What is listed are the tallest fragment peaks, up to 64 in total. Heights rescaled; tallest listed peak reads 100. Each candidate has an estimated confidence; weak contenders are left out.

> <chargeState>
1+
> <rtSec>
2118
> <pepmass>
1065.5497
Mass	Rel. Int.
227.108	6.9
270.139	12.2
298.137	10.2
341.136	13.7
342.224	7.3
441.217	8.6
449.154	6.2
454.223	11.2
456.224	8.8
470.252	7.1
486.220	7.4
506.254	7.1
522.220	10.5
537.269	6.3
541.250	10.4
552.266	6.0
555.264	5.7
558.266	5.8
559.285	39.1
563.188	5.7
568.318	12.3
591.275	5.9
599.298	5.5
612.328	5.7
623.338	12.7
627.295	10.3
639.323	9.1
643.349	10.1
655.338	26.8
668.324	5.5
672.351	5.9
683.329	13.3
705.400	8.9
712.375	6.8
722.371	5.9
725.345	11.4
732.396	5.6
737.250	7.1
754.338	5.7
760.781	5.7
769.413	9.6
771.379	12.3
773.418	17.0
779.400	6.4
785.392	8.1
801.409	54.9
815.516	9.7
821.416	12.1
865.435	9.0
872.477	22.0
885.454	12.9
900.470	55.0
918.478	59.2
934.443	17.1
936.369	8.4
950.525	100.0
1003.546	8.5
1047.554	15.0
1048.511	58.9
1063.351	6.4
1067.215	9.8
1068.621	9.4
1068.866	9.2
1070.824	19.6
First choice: DTVSRLEVF, 99%
Modified residues: none
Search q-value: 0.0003
From protein: Replication factor C subunit 2 (RFC2, P35250)
Protein's organism: Homo sapiens
Observed mass: 1064.542 Da
Order not fixed by the main ion series: T2-R5
Peaks accounted for:
950.525: y8
559.285: b5
672.351: b6
801.409: b7
900.470: b8
732.396: y6-H2O
655.338: b6-NH3
773.418: a7
872.477: a8
1047.554: prec-H2O
1048.511: prec-NH3

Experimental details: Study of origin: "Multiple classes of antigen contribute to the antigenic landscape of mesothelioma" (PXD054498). In terms of species, the sample is from Homo sapiens. Conditions of this sample: material: pleural effusion cells; clinical group: epithelioid malignant pleural mesothelioma; extract: HLA class I peptides (W6/32 immunoprecipitation). Take into account that no protease digestion was applied to these peptides. Run on Bruker Daltonics timsTOF series.